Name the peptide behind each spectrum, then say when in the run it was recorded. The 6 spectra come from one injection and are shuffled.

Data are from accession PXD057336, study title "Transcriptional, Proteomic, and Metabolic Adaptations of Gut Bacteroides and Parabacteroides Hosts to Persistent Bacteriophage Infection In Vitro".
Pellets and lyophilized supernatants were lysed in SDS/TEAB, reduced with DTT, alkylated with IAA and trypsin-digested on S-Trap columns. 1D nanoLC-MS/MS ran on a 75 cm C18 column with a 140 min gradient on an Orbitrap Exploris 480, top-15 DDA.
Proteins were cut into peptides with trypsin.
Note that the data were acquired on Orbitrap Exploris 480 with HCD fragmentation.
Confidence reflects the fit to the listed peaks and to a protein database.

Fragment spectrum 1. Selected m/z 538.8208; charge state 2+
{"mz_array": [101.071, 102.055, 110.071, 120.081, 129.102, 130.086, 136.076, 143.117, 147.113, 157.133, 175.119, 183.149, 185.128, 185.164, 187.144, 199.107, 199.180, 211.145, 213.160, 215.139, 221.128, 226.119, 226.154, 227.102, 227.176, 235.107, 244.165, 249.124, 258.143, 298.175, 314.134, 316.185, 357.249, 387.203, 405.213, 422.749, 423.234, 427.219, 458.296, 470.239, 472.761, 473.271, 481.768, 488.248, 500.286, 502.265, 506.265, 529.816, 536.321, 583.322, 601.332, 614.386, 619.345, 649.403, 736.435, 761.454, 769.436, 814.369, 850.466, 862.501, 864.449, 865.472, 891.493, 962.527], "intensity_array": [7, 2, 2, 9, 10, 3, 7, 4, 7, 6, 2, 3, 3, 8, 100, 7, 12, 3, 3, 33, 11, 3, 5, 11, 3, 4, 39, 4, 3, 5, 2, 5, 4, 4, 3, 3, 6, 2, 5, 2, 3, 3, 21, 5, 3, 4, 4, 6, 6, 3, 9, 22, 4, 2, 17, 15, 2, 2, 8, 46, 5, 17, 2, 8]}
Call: TLTFGVTIPK 0.99
Fragment ions: [(187.144, "a2"), (862.501, "y8"), (244.165, "y2"), (215.139, "b2"), (614.386, "y6"), (761.454, "y7"), (221.128, "internal TF-CO"), (129.102, "y1-H2O"), (120.081, "Imm-F"), (601.332, "b6-H2O"), (147.113, "y1"), (529.816, "p-H2O^2+"), (298.175, "b3-H2O"), (226.154, "y2-H2O"), (316.185, "b3"), (458.296, "y4"), (249.124, "internal TF"), (502.265, "b5-H2O"), (619.345, "b6"), (357.249, "y3"), (258.143, "internal GVT"), (405.213, "internal TFGV"), (422.749, "y8-H2O^2+"), (130.086, "y1-NH3")]
Apparently also in the isolation window: IPESIITFR, charge 2, m/z 538.31; its peaks: y1 175.119, b2 211.145, y3 423.234, b4 427.219, y4 536.321, y5 649.403, y6 736.435, y7 865.472, y8 962.527
Retention time: 77.1 min

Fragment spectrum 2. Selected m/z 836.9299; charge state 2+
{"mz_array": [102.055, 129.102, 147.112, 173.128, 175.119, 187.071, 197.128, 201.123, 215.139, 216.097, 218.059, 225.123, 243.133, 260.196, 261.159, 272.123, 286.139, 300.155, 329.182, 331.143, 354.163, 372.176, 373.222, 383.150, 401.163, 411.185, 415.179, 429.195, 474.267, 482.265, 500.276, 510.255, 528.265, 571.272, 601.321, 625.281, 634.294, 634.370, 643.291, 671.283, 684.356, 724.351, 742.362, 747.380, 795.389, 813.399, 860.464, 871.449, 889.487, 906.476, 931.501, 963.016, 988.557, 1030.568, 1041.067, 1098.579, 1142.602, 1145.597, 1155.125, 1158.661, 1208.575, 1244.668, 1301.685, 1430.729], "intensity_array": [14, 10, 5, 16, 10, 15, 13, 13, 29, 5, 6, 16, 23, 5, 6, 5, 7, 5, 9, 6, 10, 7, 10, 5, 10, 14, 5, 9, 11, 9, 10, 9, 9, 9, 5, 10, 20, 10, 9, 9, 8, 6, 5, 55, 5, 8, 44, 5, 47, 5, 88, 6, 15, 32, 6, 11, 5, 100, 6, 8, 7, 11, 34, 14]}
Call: ELEGVDVAILC(cam)TPTR 0.99
Fragment ions: [(1145.597, "y10"), (931.501, "y8"), (747.380, "y6"), (860.464, "y7"), (1301.685, "y12"), (1030.568, "y9"), (215.139, "a2"), (243.133, "b2"), (634.294, "y5"), (225.123, "b2-H2O"), (187.071, "internal EG"), (411.185, "b4-H2O"), (1430.729, "y13"), (102.055, "a1"), (474.267, "y4"), (1244.668, "y11"), (175.119, "y1"), (401.163, "internal EGVD"), (373.222, "y3"), (354.163, "b3-H2O"), (625.281, "b6-H2O"), (510.255, "b5-H2O"), (429.195, "b4"), (643.291, "b6"), (528.265, "b5"), (813.399, "b8"), (372.176, "b3"), (286.139, "internal EGV"), (724.351, "b7-H2O"), (300.155, "internal LEG"), (742.362, "b7"), (795.389, "b8-H2O"), (272.123, "internal GVD")]
Retention time: 88.0 min

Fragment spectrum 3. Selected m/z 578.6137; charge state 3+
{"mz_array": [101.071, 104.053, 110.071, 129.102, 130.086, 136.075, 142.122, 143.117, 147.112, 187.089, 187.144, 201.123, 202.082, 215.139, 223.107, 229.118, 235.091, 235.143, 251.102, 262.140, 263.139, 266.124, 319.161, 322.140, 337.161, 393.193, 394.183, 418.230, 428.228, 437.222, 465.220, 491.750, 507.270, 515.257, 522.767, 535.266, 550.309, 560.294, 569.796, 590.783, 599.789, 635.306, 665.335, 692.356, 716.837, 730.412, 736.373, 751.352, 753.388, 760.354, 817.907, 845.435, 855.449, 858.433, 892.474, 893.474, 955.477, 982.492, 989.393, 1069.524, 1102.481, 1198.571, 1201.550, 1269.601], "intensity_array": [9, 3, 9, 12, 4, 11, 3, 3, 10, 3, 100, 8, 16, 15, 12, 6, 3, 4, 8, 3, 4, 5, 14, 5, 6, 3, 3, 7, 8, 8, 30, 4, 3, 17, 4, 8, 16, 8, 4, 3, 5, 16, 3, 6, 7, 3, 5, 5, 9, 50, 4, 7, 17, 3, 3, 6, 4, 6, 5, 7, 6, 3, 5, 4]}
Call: TISYAESHDQALVGDK 0.99
Fragment ions: [(187.144, "a2"), (760.354, "y14^2+"), (635.306, "y12^2+"), (215.139, "b2"), (319.161, "y3"), (223.107, "internal SY-CO"), (129.102, "y1-H2O"), (136.075, "Imm-Y"), (147.112, "y1"), (110.071, "Imm-H"), (101.071, "Imm-Q"), (201.123, "internal IS"), (251.102, "internal SY"), (535.266, "y10^2+"), (1069.524, "y10"), (716.837, "y13^2+"), (418.230, "y4"), (845.435, "y8"), (982.492, "y9"), (751.352, "y14-H2O^2+"), (322.140, "internal SYA"), (599.789, "y11^2+"), (130.086, "y1-NH3"), (491.750, "y9^2+"), (1269.601, "y12"), (1198.571, "y11"), (262.140, "y2"), (730.412, "y7"), (590.783, "y11-H2O^2+")]
Retention time: 47.3 min

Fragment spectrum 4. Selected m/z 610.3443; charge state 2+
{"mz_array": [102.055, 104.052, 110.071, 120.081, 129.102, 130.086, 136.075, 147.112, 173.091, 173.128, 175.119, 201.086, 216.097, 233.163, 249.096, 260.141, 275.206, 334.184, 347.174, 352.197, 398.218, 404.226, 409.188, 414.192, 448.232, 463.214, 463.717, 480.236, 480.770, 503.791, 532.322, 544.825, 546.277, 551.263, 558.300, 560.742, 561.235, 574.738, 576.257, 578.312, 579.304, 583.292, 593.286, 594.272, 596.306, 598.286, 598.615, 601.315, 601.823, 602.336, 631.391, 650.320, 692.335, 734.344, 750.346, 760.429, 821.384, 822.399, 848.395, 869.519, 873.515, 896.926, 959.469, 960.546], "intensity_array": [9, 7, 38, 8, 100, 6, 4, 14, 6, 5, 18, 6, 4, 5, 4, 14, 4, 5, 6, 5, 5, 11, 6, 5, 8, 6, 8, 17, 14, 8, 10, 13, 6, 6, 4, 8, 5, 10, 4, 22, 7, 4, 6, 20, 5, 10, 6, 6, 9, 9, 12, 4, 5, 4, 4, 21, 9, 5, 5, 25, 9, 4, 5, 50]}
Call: MKSIEVKGTAR 0.99
Fragment ions: [(960.546, "y9"), (760.429, "y7"), (175.119, "y1"), (480.770, "y9^2+"), (260.141, "b2"), (544.825, "y10^2+"), (631.391, "y6"), (404.226, "y4"), (532.322, "y5"), (601.823, "p-NH3^2+"), (873.515, "y8"), (102.055, "Imm-E"), (104.052, "Imm-M"), (347.174, "b3")]
Retention time: 34.8 min

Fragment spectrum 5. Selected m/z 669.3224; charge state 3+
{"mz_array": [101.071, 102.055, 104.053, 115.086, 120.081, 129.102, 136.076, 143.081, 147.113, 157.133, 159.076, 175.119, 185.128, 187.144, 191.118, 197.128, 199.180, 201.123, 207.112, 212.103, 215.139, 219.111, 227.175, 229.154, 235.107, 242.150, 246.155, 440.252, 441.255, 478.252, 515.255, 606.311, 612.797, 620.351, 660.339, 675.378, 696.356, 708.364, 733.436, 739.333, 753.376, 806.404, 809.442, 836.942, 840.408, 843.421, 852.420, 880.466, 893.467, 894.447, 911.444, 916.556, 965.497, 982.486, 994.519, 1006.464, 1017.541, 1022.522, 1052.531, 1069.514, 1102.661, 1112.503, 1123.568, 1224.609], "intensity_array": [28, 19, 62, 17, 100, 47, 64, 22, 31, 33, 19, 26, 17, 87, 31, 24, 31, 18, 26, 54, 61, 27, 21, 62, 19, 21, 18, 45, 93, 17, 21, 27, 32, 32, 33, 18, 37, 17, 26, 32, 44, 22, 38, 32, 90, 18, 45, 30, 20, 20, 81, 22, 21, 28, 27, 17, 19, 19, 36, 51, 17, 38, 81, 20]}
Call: AALQTSSFMSAASFQETTK 0.99
Fragment ions: [(120.081, "Imm-F"), (840.408, "y7"), (911.444, "y8"), (104.053, "Imm-M"), (1069.514, "y10"), (129.102, "y1-H2O"), (753.376, "y6"), (147.113, "y1"), (101.071, "Imm-Q"), (982.486, "y9"), (606.311, "y5"), (806.404, "b8"), (143.081, "b2"), (102.055, "Imm-E"), (1006.464, "b10-H2O"), (478.252, "y4"), (115.086, "a2")]
Retention time: 78.0 min

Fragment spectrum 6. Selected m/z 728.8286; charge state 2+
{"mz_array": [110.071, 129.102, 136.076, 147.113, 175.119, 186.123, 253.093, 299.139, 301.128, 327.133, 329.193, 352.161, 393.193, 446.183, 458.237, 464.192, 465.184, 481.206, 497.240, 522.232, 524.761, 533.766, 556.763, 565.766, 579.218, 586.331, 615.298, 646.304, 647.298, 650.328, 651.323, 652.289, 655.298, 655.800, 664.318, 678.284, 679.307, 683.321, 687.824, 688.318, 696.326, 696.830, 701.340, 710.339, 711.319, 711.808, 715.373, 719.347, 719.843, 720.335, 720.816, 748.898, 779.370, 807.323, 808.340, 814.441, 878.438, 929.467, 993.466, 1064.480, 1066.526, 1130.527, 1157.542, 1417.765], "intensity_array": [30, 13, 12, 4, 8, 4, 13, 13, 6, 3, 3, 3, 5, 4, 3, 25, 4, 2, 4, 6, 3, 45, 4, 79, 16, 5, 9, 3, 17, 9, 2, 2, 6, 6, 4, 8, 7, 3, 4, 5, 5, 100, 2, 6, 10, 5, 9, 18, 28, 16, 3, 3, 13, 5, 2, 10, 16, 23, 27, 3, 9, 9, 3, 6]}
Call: YYHDVEKEAM(ox)R 0.99
Fragment ions: [(696.830, "p-CH4SO^2+"), (565.766, "y9^2+"), (533.766, "y9-CH4SO^2+"), (110.071, "Imm-H"), (993.466, "y8"), (464.192, "b3"), (929.467, "y8-CH4SO"), (647.298, "y10^2+"), (579.218, "b4"), (878.438, "y7"), (299.139, "a2"), (253.093, "internal HD"), (779.370, "y6"), (136.076, "Imm-Y"), (814.441, "y7-CH4SO"), (1066.526, "y9-CH4SO"), (715.373, "y6-CH4SO"), (650.328, "y5"), (615.298, "y10-CH4SO^2+"), (1130.527, "y9"), (678.284, "b5"), (175.119, "y1"), (301.128, "internal YH"), (522.232, "y4"), (807.323, "b6"), (586.331, "y5-CH4SO"), (393.193, "y3"), (556.763, "y9-H2O^2+"), (446.183, "b3-H2O"), (497.240, "y8^2+"), (329.193, "y3-CH4SO"), (352.161, "internal HDV"), (327.133, "b2"), (1064.480, "b8"), (458.237, "y4-CH4SO"), (481.206, "internal HDVE")]
Retention time: 36.5 min